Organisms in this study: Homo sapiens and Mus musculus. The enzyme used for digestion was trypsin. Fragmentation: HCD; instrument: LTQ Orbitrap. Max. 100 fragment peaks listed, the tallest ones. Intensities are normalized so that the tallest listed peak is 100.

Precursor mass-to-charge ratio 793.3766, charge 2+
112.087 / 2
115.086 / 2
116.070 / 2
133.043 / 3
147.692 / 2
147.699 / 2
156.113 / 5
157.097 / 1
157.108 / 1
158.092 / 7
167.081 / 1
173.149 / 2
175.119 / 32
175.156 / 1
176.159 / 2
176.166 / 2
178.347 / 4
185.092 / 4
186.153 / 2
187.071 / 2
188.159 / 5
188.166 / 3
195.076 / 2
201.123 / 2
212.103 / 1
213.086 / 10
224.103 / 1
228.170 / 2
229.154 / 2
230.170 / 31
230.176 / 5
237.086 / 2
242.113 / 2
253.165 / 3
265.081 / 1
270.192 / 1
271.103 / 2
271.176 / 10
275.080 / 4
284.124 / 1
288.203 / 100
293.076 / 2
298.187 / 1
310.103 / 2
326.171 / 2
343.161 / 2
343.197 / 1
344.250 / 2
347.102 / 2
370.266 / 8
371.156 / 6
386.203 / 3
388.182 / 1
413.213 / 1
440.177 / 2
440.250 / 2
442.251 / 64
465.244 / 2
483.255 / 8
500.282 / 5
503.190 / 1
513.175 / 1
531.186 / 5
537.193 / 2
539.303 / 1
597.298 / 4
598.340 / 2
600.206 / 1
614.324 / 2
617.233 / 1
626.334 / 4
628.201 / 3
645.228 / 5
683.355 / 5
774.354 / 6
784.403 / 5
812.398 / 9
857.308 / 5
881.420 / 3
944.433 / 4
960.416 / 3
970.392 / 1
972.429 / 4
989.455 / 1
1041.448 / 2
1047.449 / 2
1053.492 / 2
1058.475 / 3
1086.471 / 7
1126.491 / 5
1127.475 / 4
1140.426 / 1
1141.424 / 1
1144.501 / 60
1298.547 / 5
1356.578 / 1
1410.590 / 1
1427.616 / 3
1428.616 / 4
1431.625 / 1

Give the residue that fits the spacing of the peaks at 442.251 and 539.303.
A residue mass of 97.053, that of proline (P), matches the observed gap of 97.052.

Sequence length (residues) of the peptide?
12 amino acid residues.

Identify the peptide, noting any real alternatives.
(+229.16)-PDPSGEC(+57.02)NPDLR
Conf.: 99%
Other contenders: n/a

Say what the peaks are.
y1 = 175.12 | y2 = 288.20 | y4 = 500.28 | y5 = 614.32 | y6 = 774.35 | y8 = 960.42 | y9 = 1047.45 | y10 = 1144.50 | b2 = 442.25 | b3 = 539.30 | b4 = 626.33 | b5 = 683.36 | b6 = 812.40 | b7 = 972.43 | b8 = 1086.47 | b10 = 1298.55 | y1-H2O = 157.11 | y1-NH3 = 158.09 | y2-H2O = 270.19 | y2-NH3 = 271.18 | y3-NH3 = 386.20 | y4-NH3 = 483.26 | y5-NH3 = 597.30 | y10-H2O = 1126.49 | y10-NH3 = 1127.48 | a4 = 598.34 | a6 = 784.40 | a7 = 944.43 | a8 = 1058.48 | PS-CO internal = 157.10 | PS-H2O internal = 167.08 | PS internal = 185.09 | GE internal = 187.07 | NP internal = 212.10 | DP internal = 213.09 | PSG-H2O internal = 224.10 | PSG internal = 242.11 | C(+57.02)N internal = 275.08 | PDL internal = 326.17 | GEC(+57.02) internal = 347.10 | PSGE internal = 371.16 | PSGEC(+57.02) internal = 531.19 | PSGEC(+57.02)N internal = 645.23 | imm(R-NH3) = 112.09 | imm(C(cam)) = 133.04 | whole tag = 230.17

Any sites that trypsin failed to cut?
No missed sites.

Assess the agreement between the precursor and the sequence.
Computed m/z 793.3775, giving -1.2 ppm error.

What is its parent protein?
Histone-binding protein RBBP4 (RBBP4, Q09028, Homo sapiens), residues 161 to 172; it is shared, with other genes numbering 2.

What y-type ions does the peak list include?
y1, y2, y4, y5, y6, y8, y9 and y10.